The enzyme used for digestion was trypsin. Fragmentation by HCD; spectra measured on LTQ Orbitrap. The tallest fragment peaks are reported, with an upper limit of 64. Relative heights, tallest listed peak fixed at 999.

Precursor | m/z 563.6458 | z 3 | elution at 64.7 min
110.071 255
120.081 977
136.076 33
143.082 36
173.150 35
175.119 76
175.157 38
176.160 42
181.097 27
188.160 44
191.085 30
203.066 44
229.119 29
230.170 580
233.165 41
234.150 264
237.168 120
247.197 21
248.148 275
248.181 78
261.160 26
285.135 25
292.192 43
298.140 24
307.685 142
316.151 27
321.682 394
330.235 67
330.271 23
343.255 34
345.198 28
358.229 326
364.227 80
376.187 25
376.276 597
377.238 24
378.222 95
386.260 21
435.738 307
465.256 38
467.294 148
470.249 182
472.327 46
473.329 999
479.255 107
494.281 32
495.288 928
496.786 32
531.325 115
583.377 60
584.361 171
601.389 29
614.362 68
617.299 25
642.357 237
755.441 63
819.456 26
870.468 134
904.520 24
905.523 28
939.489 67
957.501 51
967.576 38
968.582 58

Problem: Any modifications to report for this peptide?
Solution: Yes. What should be reported: a TMT 6/10/11-plex tag on the N-terminus and a TMT 6/10/11-plex tag on K10.

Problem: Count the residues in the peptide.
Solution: Number of residues: 10.

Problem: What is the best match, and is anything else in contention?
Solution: [TMT6plex]-QHFLDSMQPK[TMT6plex] - 99%

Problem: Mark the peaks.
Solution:
ion	m/z
H immonium	110.07
F immonium	120.08
DS internal	203.07
LD internal	229.12
cleaved tag	230.17
FL-CO internal	233.17
y2^2	237.17
b2^2	248.15
FL internal	261.16
HF internal	285.14
LDS-H2O internal	298.14
LDS internal	316.15
b3^2	321.68
a1	330.24
b1	358.23
FLD internal	376.19
y1	376.28
b4^2	378.22
b5^2	435.74
a2	467.29
b6-H2O^2	470.25
y2	473.33
b6^2	479.26
b2	495.29
y3-H2O	583.38
y3-NH3	584.36
y3	601.39
a3	614.36
b3	642.36
b4	755.44
y5	819.46
b5	870.47
b6-H2O	939.49
b6	957.50

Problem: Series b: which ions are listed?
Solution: b1, b2, b3, b4, b5 and b6.